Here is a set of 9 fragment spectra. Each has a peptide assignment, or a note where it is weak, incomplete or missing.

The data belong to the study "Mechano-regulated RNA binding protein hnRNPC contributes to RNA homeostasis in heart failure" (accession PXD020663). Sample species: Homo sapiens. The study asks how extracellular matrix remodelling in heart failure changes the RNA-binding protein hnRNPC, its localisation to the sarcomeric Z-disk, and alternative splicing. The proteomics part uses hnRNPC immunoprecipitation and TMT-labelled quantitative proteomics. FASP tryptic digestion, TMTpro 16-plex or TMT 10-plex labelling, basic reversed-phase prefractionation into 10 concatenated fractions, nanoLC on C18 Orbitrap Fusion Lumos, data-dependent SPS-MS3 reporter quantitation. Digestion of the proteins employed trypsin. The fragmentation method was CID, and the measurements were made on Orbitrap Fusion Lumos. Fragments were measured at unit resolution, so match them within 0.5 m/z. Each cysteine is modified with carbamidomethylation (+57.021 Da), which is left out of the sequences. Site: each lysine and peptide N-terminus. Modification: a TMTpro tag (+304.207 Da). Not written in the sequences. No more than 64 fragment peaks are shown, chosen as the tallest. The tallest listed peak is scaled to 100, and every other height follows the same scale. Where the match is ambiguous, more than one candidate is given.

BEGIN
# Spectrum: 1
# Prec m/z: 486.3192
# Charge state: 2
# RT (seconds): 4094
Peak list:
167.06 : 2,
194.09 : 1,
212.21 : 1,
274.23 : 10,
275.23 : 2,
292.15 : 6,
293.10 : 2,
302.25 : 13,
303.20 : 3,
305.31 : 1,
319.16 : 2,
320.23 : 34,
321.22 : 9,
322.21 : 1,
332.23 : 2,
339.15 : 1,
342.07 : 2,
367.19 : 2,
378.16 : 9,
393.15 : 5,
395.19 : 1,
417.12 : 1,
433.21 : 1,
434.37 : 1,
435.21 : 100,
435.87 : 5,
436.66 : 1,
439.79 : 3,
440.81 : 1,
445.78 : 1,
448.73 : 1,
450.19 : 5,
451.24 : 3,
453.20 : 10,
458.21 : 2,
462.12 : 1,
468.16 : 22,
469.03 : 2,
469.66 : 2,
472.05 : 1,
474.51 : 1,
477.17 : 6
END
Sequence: not identified

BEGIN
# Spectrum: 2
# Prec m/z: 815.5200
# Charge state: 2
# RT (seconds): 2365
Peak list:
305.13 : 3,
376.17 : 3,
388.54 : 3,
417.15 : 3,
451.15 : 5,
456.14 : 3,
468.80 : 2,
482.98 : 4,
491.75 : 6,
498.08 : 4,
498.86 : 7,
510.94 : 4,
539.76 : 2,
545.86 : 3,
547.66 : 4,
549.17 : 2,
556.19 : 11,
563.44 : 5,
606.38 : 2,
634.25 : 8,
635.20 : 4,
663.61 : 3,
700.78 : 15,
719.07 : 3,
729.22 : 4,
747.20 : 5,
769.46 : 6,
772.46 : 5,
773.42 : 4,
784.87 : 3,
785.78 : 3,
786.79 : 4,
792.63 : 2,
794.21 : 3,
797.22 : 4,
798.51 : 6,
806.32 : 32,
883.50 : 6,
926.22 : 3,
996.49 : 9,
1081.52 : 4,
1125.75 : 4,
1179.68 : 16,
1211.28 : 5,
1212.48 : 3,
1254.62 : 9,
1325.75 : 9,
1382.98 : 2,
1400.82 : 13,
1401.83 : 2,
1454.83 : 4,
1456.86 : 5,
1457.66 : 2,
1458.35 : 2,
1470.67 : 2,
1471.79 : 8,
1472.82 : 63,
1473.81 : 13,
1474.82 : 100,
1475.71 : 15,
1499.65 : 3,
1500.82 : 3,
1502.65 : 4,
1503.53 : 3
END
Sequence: no peptide assigned

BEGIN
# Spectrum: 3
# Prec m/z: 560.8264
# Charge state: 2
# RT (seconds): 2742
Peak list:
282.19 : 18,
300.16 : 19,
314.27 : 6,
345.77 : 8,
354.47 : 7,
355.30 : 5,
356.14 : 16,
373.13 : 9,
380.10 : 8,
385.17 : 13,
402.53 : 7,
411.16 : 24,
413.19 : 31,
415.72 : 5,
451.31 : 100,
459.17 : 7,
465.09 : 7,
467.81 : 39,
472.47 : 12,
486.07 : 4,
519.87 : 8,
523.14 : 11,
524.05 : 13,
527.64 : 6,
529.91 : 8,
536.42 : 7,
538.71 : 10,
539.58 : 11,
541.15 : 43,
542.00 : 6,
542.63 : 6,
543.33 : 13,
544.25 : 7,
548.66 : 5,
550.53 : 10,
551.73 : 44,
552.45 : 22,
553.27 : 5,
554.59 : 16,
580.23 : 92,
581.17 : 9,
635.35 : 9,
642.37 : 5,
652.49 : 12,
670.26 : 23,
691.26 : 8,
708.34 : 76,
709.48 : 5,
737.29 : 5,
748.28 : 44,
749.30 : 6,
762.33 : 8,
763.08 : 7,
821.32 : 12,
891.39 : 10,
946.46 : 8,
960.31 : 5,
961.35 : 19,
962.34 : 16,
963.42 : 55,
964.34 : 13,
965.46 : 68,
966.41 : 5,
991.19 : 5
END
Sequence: CLGIPTR (prob. 70%)
Annotation:
356.14: y3-NH3
373.13: y3
465.09: b1
543.33: y5
550.53: a2
551.73: p-H2O++
635.35: b3
748.28: b4
749.30: b4 13C
946.46: b6

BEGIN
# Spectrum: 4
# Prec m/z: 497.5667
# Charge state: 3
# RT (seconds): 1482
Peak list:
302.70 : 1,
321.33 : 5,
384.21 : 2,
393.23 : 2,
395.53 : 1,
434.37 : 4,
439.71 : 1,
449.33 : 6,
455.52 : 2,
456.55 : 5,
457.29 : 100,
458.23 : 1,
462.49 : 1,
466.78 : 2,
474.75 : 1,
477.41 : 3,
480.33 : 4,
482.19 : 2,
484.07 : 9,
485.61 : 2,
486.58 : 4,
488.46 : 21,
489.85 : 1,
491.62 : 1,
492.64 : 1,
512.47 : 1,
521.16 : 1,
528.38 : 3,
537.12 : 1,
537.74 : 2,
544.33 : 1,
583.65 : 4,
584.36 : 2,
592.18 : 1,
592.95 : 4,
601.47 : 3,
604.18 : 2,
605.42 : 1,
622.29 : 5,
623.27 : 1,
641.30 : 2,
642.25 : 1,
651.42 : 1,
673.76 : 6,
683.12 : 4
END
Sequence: no confident match

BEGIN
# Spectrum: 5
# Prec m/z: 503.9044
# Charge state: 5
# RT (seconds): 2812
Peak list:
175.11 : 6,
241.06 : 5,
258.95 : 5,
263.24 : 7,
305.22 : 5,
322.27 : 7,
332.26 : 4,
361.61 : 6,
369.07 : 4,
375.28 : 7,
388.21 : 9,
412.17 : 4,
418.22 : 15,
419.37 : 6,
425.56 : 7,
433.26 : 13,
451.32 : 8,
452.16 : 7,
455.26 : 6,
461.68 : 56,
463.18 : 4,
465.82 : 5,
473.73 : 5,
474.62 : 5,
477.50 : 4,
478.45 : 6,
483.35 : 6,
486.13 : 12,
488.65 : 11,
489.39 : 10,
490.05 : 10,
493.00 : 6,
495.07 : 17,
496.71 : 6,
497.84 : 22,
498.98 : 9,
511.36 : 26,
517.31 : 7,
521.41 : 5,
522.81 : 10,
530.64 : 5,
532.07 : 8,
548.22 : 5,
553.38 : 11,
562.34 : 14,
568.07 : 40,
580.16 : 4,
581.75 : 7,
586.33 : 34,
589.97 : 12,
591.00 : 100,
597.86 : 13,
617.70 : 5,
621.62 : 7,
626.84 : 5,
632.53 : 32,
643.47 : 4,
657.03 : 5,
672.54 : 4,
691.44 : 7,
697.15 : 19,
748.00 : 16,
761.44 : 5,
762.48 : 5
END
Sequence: no peptide assigned

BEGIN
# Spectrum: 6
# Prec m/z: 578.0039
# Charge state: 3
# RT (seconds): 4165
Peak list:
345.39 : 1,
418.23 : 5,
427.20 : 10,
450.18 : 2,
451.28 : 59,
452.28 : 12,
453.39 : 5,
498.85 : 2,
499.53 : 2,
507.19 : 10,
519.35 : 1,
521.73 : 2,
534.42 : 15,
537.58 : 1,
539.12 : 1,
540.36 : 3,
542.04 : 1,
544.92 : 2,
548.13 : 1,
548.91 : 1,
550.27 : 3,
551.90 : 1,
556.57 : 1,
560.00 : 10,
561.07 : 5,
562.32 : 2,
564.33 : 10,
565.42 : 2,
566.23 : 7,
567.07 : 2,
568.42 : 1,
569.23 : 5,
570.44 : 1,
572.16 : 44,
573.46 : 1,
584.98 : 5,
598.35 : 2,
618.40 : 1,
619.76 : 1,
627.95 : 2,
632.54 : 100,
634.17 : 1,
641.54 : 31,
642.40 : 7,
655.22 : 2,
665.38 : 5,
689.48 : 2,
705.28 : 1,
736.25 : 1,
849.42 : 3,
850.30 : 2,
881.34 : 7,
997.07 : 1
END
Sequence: IEAACFATIK (prob. 98%)
Calculated mass: 1730.9886 Da
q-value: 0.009
Organism: Homo sapiens
Annotation:
418.23: b1
451.28: y1
452.28: y1 13C
534.42: b7++
564.33: y2
565.42: y2 13C
572.16: p-H2O+++
632.54: b9-H2O++
641.54: b9++
665.38: y3
849.42: b5
850.30: b5 13C

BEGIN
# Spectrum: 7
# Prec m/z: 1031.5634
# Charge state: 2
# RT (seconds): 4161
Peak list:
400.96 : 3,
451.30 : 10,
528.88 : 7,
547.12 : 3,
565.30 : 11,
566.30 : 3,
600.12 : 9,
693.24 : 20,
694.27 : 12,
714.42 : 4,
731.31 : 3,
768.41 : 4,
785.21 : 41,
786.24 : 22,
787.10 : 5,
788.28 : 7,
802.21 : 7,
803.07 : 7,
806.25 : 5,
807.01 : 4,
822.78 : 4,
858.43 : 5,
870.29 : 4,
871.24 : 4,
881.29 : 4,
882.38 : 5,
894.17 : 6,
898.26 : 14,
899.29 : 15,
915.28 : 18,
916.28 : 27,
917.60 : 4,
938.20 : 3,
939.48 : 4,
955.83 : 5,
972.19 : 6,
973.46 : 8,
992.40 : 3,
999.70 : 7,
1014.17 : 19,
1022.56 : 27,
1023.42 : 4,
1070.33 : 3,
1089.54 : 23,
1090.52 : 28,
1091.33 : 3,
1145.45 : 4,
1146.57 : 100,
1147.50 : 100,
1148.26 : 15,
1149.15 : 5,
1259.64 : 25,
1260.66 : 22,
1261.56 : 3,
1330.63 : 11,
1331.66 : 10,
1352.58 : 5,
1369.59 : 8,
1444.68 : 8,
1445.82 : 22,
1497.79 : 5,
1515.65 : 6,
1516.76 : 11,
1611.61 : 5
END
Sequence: no peptide assigned

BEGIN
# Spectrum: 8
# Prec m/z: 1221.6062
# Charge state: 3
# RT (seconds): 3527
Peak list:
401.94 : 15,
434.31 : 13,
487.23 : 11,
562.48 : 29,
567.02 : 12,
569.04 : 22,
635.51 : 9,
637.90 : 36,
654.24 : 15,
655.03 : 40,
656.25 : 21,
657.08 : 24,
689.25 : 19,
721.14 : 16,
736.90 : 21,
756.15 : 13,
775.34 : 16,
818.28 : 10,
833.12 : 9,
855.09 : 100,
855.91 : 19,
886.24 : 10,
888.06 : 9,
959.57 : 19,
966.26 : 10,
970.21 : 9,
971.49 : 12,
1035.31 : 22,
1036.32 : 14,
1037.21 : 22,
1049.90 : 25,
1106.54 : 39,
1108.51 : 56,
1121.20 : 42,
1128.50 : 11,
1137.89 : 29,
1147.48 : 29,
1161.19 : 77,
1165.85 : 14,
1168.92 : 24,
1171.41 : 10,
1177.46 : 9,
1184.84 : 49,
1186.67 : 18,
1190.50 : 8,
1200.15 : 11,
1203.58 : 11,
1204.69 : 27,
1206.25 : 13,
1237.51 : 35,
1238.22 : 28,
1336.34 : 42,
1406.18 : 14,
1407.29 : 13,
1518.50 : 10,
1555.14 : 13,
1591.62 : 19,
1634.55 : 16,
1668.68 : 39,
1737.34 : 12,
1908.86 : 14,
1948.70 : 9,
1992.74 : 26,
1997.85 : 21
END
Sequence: no peptide assigned

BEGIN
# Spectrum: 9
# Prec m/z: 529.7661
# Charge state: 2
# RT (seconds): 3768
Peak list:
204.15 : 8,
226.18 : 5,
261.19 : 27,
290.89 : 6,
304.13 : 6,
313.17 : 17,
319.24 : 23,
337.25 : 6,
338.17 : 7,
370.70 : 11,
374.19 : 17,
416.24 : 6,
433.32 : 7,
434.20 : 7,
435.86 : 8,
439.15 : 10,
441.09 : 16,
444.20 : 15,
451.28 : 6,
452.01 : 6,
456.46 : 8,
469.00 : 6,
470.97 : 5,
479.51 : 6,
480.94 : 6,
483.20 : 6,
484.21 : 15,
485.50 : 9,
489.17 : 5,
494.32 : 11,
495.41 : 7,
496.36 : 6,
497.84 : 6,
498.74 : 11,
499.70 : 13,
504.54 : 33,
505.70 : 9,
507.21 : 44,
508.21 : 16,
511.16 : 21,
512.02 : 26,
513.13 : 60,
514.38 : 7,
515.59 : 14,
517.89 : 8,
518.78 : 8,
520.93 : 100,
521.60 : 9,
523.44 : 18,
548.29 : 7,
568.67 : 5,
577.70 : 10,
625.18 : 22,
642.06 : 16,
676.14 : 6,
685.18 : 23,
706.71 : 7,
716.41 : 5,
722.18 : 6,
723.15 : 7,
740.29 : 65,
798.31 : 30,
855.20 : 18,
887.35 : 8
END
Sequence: no reliable match